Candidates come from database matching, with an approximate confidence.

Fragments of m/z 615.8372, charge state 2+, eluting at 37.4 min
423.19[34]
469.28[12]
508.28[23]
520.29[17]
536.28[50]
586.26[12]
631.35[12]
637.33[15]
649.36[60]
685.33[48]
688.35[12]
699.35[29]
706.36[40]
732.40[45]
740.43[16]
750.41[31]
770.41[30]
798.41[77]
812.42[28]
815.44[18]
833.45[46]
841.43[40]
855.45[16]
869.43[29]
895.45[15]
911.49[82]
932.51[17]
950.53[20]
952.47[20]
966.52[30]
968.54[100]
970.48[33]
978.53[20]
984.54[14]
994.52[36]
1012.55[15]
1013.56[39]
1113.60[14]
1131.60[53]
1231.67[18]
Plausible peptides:
  VYLDGHLITTV	99%
Mods: none | Calculated monoisotopic mass: 1229.6656 Da | Mass error: -4.7 ppm | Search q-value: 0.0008 | Source protein: NAD kinase (NADK, O95544) | Species: Homo sapiens | Measured neutral mass: 1229.660 Da | Residues whose order the peaks leave open: G5-H6
Matched peaks: y7 (740.43); y8 (855.45); y9 (968.54); y10 (1131.60); b6 (685.33); b7 (798.41); b8 (911.49); b9 (1012.55); b10 (1113.60); y9-H2O (950.53); b9-H2O (994.52); a7 (770.41); a9 (984.54); internal LDGH (423.19)
Another precursor seems to contribute: TYVRWYTQL, charge 2, m/z 615.32; its peaks: b4 (520.29); b5 (706.36); b6 (869.43); b7 (970.48)

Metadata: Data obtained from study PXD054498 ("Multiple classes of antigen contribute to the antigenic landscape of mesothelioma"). Organism(s): Homo sapiens. The sample: material: pleural effusion cells; clinical group: epithelioid malignant pleural mesothelioma; extract: HLA class I peptides (W6/32 immunoprecipitation). The peptides were measured without protease digestion. Mass spectrometer used: Bruker Daltonics timsTOF series.